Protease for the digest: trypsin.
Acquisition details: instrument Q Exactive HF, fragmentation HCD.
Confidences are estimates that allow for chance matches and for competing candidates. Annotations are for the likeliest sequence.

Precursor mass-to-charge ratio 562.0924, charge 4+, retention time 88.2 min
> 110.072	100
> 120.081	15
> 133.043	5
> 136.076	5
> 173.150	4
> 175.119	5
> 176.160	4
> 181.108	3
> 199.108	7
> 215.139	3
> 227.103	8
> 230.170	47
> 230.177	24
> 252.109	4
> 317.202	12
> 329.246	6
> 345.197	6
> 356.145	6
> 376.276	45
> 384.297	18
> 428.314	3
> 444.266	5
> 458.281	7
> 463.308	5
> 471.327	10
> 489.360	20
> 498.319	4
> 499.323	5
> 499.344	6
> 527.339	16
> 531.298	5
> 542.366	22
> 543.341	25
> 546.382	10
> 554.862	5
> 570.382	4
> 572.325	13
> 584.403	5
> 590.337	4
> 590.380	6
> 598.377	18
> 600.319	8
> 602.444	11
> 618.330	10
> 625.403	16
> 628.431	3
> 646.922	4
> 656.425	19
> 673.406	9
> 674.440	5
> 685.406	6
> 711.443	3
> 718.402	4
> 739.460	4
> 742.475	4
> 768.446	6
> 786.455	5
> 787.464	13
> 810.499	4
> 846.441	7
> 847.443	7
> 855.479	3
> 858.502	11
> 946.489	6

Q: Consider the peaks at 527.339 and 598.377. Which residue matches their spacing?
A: Difference 71.038, in line with alanine (A) (residue mass 71.037).

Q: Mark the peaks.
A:
- 376.276: y1
- 498.319: y6++
- 554.862: y7++
- 590.380: y8++
- 646.922: y9++
- 711.443: y10++
- 317.202: b1
- 527.339: b3
- 598.377: b4
- 628.431: y3-NH3
- 742.475: y4-NH3
- 499.344: a3
- 570.382: a4
- 356.145: int(PEE)
- 110.072: imm(H)
- 230.170: intact tag

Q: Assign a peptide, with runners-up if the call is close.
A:
  [TMT6plex]-SPIAPEELALVHNLRK[TMT6plex] (confidence 98%)

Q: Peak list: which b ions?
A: b1, b3 and b4.

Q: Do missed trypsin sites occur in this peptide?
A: 1, namely after R15.